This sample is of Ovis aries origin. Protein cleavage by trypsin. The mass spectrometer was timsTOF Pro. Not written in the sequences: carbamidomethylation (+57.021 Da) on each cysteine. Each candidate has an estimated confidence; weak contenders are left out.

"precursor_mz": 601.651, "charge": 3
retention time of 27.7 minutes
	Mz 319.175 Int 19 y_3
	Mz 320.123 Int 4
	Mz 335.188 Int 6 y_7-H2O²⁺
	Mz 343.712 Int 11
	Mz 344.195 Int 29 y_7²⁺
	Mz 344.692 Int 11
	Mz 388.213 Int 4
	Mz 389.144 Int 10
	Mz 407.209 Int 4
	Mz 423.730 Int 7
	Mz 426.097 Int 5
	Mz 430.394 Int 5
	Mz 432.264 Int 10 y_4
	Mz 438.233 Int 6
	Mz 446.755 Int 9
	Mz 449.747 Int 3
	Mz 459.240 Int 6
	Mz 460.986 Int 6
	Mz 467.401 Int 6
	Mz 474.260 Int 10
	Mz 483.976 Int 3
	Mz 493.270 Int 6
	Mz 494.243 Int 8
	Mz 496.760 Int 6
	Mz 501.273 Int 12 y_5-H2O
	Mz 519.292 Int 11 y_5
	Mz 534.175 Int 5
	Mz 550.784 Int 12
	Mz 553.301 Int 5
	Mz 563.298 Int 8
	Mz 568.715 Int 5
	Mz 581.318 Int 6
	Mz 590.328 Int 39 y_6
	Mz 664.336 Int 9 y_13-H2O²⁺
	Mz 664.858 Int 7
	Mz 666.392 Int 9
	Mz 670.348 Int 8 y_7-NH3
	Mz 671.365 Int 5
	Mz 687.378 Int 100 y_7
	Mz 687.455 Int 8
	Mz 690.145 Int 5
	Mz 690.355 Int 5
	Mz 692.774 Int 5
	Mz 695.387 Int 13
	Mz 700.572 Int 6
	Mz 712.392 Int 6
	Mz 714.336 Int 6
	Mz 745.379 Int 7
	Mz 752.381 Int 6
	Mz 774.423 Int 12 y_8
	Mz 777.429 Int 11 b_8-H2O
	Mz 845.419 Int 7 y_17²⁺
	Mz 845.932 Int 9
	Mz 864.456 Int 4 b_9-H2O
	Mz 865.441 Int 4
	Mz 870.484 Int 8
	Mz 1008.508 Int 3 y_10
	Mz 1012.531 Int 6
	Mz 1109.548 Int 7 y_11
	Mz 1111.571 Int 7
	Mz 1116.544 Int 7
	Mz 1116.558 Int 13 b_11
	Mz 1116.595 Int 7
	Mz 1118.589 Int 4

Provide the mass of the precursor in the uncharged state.
The m/z less the proton mass (1.00728), all multiplied by 3, is 1801.931 Da.

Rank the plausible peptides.
LGSVTHVTSFSPASLGSR
Confidence: 99%
Alternatives: none in contention

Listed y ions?
y3, y4, y5, y6, y7, y8, y10, y11 and y17.

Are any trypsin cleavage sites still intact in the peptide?
No.

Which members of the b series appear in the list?
b11.